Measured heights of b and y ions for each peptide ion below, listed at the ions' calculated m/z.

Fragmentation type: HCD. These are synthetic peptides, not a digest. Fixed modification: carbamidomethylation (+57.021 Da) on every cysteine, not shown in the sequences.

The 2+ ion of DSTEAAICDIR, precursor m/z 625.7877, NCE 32
175.119 [34] y1
203.066 [10] b2
288.203 [41] y2
304.114 [3] b3
338.676 [4] y5^2
403.230 [12] y3
433.157 [8] b4
474.234 [3] y8^2
504.194 [7] b5
563.261 [64] y4
575.231 [7] b6
676.345 [72] y5
747.382 [100] y6
818.419 [100] y7
947.461 [40] y8
1048.509 [8] y9

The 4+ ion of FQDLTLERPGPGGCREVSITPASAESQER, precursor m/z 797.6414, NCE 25
175.119 [4] y1
276.134 [30] b2
391.161 [22] b3
432.220 [1] y3
487.731 [28] y9^2
504.245 [4] b4
519.252 [12] y4
538.254 [4] y10^2
648.295 [14] y5
719.332 [9] y6
752.368 [3] y14^2
781.049 [3] y22^3
806.364 [22] y7
824.063 [9] y23^3
847.420 [1] b7
847.424 [1] b24^3
861.758 [16] y24^3
877.401 [10] y8
895.440 [39] y25^3
919.448 [4] b26^3
933.135 [22] y26^3
971.477 [100] y27^3
974.454 [27] y9
1000.486 [5] b18^2
1014.163 [6] y28^3
1057.028 [7] b19^2
1093.019 [4] y21^2
1107.552 [27] b20^2
1191.597 [5] b22^2
1235.113 [2] b23^2
1235.591 [3] y23^2

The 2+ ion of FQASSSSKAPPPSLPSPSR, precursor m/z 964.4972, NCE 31
276.134 [9] b2
543.289 [11] y5
747.899 [5] y15^2
823.394 [8] b8
826.934 [11] y17^2
840.457 [8] y8
894.432 [26] b9
937.510 [10] y9
1034.563 [100] y10
1105.600 [26] y11
1233.695 [9] y12
1320.727 [6] y13
1407.759 [4] y14
1581.823 [5] y16
1652.860 [6] y17

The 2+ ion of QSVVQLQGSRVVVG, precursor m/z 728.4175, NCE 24
175.108 [17] y2
216.098 [22] b2
274.176 [5] y3
315.166 [30] b3
373.245 [5] y4
414.235 [24] b4
521.804 [3] y10^2
529.346 [8] y5
542.293 [31] b5
542.299 [31] b10^2
591.833 [81] b11^2
616.378 [8] y6
641.367 [100] b12^2
655.377 [13] b6
673.399 [46] y7
690.902 [39] b13^2
783.436 [8] b7
801.458 [44] y8
914.542 [45] y9
1042.600 [45] y10
1083.591 [6] b10
1141.669 [33] y11
1182.659 [10] b11
1240.737 [8] y12
1281.727 [7] b12
1327.769 [3] y13

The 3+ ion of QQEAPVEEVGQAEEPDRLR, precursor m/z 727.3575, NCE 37
175.119 [22] y1
222.656 [13] y3^2
257.124 [9] b2
288.203 [11] y2
328.696 [12] y5^2
386.167 [6] b3
393.217 [6] y6^2
444.304 [24] y3
493.257 [3] y8^2
557.286 [2] y9^2
585.797 [16] y10^2
635.331 [31] y11^2
656.384 [13] y5
699.852 [21] y12^2
764.374 [42] y13^2
785.426 [5] y6
813.908 [22] y14^2
862.434 [100] y15^2
897.953 [24] y16^2
914.469 [4] y7
962.474 [23] y17^2
985.506 [4] y8
1010.479 [1] b9
1170.586 [6] y10
1269.655 [2] y11

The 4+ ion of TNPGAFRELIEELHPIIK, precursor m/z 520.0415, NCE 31
147.113 [15] y1
187.144 [1] y3^2
216.098 [41] b2
235.670 [4] y4^2
260.197 [13] y2
304.200 [4] y5^2
360.742 [6] y6^2
373.281 [2] y3
402.248 [11] y10^3
425.263 [2] y7^2
470.334 [38] y4
489.785 [3] y8^2
546.319 [4] y13^3
546.327 [4] y9^2
569.998 [3] y14^3
589.005 [10] y15^3
607.393 [11] y5
621.356 [100] y16^3
720.477 [5] y6
818.975 [3] y13^2
849.519 [6] y7
854.493 [6] y14^2
883.004 [20] y15^2
978.562 [10] y8
1091.646 [1] y9

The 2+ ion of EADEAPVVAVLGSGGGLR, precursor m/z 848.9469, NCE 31
175.119 [14] y1
201.087 [5] b2
288.203 [4] y2
316.114 [25] b3
445.157 [7] b4
516.194 [8] b5
591.354 [6] y13^2
603.321 [21] y7
716.405 [20] y8
811.383 [6] b8
815.473 [15] y9
886.510 [33] y10
985.579 [24] y11
1084.647 [7] y12
1181.700 [100] y13
1252.737 [13] y14
1496.807 [6] y16

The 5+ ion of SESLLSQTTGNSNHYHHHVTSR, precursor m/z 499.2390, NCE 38
175.119 [62] y1
217.082 [100] b2
300.167 [66] y5^2
304.114 [34] b3
363.199 [58] y3
368.696 [33] y6^2
437.226 [18] y7^2
462.267 [76] y4
518.757 [24] y8^2
587.287 [36] y9^2
599.326 [82] y5
687.824 [34] y11^2
736.385 [55] y6
773.356 [43] y13^2
823.880 [22] y14^2
873.444 [51] y7
1036.507 [18] y8

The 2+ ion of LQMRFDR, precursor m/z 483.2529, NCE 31
175.119 [100] y1
242.150 [32] b2
290.146 [4] y2
297.161 [3] y4^2
362.682 [9] y5^2
373.190 [1] b3
396.197 [1] b6^2
426.711 [12] y6^2
437.214 [14] y3
529.292 [7] b4
593.315 [1] y4
676.360 [3] b5
724.356 [2] y5
791.387 [59] b6
852.414 [1] y6

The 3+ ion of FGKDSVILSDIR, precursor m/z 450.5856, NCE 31
175.119 [8] y1
205.097 [1] b2
245.635 [1] y4^2
268.129 [1] b5^2
288.203 [100] y2
302.177 [2] y5^2
317.663 [1] b6^2
333.192 [4] b3
358.719 [1] y6^2
374.205 [1] b7^2
403.230 [10] y3
430.747 [1] b8^2
448.219 [8] b4
490.262 [54] y4
535.251 [5] b5
573.330 [1] y10^2
588.319 [3] b11^2
601.841 [1] y11^2
603.346 [64] y5
634.320 [42] b6
716.430 [12] y6
747.404 [17] b7
815.499 [1] y7
860.488 [2] b8
902.531 [1] y8
1017.557 [1] y9

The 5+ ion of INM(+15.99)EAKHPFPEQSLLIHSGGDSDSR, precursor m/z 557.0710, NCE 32
175.119 [31] y1
228.134 [15] b2
262.151 [100] y2
375.170 [4] b3
377.178 [12] y3
420.705 [6] b7^2
459.189 [85] y9^2
464.210 [20] y4
469.232 [5] b8^2
504.212 [5] b4
515.731 [37] y10^2
534.257 [7] y15^3
542.766 [39] b9^2
572.273 [66] y11^2
575.249 [4] b5
628.815 [32] y12^2
655.814 [49] b11^2
672.331 [48] y13^2
693.280 [33] y7
719.843 [20] b12^2
736.360 [7] y14^2
736.366 [7] y20^3
763.359 [18] b13^2
780.312 [83] y8
840.403 [14] b7
849.408 [6] y16^2
917.371 [49] y9
1030.455 [7] y10
1084.524 [19] b9

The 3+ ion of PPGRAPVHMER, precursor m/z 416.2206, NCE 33
175.119 [29] y1
195.113 [1] b2
240.140 [5] b5^2
286.634 [6] y4^2
304.162 [3] y2
336.168 [1] y5^2
384.695 [2] y6^2
406.730 [2] b8^2
435.202 [11] y3
498.264 [2] y8^2
526.775 [6] y9^2
572.261 [10] y4
575.301 [100] y10^2
671.329 [2] y5
675.394 [2] b7
768.382 [8] y6
839.419 [6] y7

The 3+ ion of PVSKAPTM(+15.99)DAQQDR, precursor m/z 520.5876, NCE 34
175.119 [25] y1
197.128 [38] b2
284.160 [6] b3
290.146 [11] y2
412.255 [5] b4
414.718 [4] b8^2
418.204 [21] y3
472.231 [12] b9^2
483.293 [11] b5
507.750 [10] b10^2
539.235 [53] y9^2
546.263 [39] y4
574.754 [36] y10^2
617.300 [38] y5
638.801 [22] y11^2
682.317 [100] y12^2
731.851 [49] y13^2
732.327 [77] y6
879.362 [12] y7
980.410 [7] y8
1077.463 [68] y9
1148.500 [21] y10